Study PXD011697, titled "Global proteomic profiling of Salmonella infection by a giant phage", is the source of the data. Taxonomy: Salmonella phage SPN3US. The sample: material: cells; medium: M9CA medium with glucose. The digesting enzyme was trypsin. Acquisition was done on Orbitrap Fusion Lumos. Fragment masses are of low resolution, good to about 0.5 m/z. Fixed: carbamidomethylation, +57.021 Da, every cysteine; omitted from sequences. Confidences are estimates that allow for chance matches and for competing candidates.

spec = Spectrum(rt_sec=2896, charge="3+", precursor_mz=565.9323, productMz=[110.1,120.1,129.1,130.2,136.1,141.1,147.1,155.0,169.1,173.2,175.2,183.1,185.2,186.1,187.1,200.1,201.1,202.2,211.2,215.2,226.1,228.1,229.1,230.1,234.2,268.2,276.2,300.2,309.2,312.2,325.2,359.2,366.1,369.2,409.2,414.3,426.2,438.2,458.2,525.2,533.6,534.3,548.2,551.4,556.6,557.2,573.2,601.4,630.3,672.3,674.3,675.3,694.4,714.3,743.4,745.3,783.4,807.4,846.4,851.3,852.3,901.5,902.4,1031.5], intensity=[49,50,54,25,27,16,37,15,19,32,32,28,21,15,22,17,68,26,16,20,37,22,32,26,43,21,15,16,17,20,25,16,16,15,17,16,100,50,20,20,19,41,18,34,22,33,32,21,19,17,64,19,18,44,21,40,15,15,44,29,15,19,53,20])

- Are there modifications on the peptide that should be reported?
  Modifications to report: none.

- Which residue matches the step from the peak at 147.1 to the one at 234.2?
  Between the peaks lies a gap of 87.1, matching serine (S), for which the residue mass is 87.0.

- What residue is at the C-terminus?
  Lysine, written K.

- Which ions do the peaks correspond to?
  147.1 is y1+ | 234.2 is y2+ | 438.2 is y4+ | 551.4 is y5+ | 276.2 is y5++ | 714.3 is y6+ | 851.3 is y7+ | 426.2 is y7++ | 228.1 is b2+ | 573.2 is b9++ | 129.1 is y1-H2O+ | 211.2 is b2-NH3+ | 325.2 is b3-H2O+ | 200.1 is a2+ | 414.3 is b7-H2O++ or y10+++ | 110.1 is immonium H | 120.1 is immonium F | 136.1 is immonium Y | 852.3 is y7+ isotope

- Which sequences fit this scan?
  INDNCDIHYIGFSK
Probability correct: 0.99

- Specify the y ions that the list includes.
  y1, y2, y4, y5, y6 and y7.

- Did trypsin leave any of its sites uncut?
  No site was missed.